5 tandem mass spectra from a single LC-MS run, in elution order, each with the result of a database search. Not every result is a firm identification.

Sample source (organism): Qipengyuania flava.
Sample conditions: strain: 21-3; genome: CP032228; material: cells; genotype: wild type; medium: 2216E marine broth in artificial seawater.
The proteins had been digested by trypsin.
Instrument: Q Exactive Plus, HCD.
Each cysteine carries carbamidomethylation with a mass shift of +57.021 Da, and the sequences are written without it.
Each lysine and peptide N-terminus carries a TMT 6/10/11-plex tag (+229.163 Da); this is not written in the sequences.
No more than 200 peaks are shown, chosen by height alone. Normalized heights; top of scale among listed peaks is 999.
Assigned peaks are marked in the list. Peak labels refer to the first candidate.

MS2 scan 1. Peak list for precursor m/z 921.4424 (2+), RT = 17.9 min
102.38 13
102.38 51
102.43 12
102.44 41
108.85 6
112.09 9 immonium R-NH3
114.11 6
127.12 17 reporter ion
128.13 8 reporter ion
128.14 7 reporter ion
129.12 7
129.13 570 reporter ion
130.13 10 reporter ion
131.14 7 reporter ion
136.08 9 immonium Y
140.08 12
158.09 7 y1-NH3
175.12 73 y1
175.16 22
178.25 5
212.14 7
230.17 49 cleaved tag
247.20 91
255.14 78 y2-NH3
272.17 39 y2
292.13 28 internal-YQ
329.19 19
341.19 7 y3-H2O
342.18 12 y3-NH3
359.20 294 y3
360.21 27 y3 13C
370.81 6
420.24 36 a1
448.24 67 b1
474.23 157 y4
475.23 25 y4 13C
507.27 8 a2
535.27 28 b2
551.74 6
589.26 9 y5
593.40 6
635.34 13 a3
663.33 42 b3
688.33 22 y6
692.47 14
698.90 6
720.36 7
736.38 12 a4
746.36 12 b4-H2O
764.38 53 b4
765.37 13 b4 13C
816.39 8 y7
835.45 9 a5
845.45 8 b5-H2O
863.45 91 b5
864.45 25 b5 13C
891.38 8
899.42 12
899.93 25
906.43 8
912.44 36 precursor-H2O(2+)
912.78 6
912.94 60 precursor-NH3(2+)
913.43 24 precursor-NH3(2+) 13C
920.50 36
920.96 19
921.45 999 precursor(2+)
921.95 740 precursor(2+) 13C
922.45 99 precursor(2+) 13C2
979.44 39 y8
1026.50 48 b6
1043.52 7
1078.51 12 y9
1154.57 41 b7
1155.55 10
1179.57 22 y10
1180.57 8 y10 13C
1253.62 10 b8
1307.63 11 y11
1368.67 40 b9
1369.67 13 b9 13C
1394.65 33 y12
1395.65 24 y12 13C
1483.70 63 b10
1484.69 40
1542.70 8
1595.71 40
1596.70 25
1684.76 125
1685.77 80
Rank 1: W(+31.99)SQTVYQVDDSPR
Posterior probability: 0.90
Calculated mass: 1840.8794 Da
Matched intensity: 84%
Measured neutral mass: 1840.870 Da

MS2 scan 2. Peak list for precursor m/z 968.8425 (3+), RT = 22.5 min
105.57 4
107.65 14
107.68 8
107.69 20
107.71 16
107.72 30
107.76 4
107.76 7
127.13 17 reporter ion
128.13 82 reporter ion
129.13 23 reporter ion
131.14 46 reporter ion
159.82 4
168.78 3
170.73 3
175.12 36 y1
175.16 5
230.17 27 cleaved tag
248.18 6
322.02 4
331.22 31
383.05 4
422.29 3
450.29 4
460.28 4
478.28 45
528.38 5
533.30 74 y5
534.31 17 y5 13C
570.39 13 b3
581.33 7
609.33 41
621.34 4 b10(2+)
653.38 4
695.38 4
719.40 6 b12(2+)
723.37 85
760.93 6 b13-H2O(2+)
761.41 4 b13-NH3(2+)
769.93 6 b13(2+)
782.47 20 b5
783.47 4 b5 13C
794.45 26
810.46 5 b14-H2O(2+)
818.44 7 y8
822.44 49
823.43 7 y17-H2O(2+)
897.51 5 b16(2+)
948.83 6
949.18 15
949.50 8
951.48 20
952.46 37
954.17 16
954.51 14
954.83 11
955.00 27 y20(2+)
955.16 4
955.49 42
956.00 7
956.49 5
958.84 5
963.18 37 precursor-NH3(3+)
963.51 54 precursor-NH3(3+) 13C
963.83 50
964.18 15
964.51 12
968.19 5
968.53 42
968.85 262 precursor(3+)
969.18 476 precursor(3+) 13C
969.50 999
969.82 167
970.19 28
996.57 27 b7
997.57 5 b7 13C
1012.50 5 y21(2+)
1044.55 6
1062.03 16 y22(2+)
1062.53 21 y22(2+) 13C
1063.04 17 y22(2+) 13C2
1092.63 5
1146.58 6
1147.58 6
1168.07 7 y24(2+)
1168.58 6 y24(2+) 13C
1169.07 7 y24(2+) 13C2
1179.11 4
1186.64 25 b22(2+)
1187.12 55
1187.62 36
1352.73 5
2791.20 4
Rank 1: IARPDVDSASPVTVVGAAEVADTGTVR with a sodium ion in place of a proton (+21.982 Da) (unlocalised)
Posterior probability: 0.40
Measured neutral mass: 2903.506 Da

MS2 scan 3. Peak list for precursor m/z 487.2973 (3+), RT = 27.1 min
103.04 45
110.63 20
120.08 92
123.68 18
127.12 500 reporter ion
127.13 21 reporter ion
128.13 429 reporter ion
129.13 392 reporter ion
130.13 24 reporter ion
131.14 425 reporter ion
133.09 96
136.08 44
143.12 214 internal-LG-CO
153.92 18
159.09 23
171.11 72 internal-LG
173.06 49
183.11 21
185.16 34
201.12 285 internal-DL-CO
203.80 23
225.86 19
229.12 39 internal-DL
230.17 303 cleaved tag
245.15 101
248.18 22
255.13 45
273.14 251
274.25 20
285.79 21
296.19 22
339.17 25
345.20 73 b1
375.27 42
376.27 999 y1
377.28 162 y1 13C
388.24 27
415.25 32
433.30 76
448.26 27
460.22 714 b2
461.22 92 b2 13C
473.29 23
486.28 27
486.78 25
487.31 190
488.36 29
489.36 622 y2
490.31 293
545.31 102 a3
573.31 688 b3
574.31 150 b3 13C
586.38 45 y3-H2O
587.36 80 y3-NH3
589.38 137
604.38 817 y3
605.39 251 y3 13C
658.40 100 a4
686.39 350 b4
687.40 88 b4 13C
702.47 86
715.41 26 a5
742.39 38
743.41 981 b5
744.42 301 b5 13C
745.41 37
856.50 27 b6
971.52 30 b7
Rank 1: DDLLGIN(+0.98)LK
Posterior probability: 0.90
Calculated mass: 1458.8699 Da
Matched intensity: 82%
Measured neutral mass: 1458.870 Da

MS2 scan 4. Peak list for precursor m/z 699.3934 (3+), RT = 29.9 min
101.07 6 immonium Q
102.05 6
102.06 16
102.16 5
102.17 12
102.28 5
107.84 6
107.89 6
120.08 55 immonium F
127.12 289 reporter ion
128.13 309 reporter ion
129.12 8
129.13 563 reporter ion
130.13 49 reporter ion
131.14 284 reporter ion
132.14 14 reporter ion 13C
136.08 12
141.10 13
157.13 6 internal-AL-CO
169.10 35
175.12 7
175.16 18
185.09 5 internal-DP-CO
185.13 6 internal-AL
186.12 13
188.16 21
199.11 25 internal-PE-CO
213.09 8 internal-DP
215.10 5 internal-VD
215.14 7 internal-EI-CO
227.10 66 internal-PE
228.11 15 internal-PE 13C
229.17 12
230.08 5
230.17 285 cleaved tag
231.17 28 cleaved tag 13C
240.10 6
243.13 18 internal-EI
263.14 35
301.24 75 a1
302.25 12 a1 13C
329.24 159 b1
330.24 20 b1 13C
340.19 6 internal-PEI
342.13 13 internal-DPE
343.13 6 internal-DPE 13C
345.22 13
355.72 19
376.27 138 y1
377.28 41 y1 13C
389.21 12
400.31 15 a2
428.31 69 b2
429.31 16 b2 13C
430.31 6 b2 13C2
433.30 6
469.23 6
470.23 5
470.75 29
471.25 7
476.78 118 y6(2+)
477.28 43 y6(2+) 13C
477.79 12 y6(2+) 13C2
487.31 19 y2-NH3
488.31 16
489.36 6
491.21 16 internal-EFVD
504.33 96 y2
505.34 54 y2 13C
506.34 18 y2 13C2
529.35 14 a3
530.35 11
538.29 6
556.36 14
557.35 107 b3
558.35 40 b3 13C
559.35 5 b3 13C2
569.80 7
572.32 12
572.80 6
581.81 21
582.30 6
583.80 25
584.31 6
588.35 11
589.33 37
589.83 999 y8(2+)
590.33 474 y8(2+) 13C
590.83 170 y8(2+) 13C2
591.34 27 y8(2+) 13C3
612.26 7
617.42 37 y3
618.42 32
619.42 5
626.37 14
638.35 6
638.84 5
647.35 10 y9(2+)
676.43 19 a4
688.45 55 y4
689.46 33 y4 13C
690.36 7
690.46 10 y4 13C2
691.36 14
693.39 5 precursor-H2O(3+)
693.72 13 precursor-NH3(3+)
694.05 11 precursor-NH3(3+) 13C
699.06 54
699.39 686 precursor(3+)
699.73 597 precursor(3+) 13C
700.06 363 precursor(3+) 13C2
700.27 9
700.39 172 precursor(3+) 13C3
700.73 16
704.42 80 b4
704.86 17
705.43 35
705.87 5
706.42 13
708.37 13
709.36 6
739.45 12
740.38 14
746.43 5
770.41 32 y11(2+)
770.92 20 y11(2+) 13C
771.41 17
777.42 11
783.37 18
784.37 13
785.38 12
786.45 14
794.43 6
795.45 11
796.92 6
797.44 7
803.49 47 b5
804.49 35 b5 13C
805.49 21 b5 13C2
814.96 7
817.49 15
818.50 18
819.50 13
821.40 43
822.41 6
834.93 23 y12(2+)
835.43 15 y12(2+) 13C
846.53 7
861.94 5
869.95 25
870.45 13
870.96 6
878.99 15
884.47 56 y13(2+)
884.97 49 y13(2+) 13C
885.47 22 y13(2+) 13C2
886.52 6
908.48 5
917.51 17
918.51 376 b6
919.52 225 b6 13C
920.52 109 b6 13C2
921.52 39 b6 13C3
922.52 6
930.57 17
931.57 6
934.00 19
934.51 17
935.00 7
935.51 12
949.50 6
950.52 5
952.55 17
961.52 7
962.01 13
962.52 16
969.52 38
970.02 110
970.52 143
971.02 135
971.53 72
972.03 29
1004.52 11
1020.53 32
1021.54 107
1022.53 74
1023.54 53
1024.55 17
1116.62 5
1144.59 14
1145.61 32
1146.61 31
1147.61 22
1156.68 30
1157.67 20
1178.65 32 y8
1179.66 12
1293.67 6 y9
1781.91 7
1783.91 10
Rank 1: VVEFVDPEIEALQK and a sodium ion in place of a proton (+21.982 Da), position not fixed by the fragments
Posterior probability: 0.90
Measured neutral mass: 2095.158 Da

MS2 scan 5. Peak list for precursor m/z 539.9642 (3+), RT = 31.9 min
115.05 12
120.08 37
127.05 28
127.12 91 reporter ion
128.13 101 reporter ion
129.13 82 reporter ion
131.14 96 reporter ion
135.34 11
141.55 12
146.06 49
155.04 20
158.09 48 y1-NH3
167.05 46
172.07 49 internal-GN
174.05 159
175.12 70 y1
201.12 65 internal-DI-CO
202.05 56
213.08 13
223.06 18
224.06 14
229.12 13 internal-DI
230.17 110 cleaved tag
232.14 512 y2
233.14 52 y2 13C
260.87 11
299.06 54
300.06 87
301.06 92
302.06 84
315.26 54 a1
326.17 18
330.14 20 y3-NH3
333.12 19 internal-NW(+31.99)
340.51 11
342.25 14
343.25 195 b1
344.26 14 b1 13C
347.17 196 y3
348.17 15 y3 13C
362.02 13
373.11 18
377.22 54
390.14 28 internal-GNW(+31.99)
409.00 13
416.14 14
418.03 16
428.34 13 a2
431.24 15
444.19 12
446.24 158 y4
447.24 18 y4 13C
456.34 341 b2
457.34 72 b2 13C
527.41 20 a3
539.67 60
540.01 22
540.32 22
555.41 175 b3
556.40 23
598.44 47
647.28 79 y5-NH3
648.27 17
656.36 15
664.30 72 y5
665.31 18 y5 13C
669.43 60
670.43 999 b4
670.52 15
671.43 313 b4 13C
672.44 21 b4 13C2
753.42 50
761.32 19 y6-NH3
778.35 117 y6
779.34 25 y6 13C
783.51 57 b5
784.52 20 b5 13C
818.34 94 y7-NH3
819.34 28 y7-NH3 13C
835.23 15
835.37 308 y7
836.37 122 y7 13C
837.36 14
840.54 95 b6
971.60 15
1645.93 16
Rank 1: LLVDIGNW(+31.99)VDGR
Posterior probability: 0.90
Calculated mass: 1616.8725 Da
Matched intensity: 78%
Measured neutral mass: 1616.871 Da